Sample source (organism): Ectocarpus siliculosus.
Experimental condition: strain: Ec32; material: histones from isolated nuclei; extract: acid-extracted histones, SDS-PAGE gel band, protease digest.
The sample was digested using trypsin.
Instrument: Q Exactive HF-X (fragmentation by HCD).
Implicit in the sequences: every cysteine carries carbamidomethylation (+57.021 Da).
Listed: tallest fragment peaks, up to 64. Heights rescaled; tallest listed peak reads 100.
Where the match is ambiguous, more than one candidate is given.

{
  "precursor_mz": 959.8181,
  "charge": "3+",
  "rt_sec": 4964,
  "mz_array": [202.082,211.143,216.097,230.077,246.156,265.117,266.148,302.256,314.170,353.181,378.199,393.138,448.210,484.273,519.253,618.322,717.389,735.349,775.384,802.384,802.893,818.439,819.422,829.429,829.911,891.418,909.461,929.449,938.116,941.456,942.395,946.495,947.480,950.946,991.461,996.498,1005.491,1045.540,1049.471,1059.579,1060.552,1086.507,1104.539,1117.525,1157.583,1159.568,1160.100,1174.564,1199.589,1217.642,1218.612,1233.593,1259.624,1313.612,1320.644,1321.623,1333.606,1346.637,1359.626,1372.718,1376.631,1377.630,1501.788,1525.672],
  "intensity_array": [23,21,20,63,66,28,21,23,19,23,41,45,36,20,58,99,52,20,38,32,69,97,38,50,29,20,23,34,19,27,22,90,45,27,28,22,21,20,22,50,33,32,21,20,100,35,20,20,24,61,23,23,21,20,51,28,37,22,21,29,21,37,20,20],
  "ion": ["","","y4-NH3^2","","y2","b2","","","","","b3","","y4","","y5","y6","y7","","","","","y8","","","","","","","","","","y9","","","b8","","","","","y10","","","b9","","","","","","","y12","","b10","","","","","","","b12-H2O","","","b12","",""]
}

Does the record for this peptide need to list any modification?
No, there is none to report.

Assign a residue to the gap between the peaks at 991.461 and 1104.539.
A gap of 113.078 fits leucine or isoleucine (L/I), residue mass 113.084.

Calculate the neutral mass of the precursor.
First m/z − 1.00728, then × 3: 2876.432 Da.

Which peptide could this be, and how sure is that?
{"TYLVQQEELEGSPSVSALQTVVASDAR": "99%"}

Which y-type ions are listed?
y2, y4, y5, y6, y7, y8, y9, y10 and y12.

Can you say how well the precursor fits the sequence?
The m/z should be 959.8207 in theory, so the error is -2.7 ppm.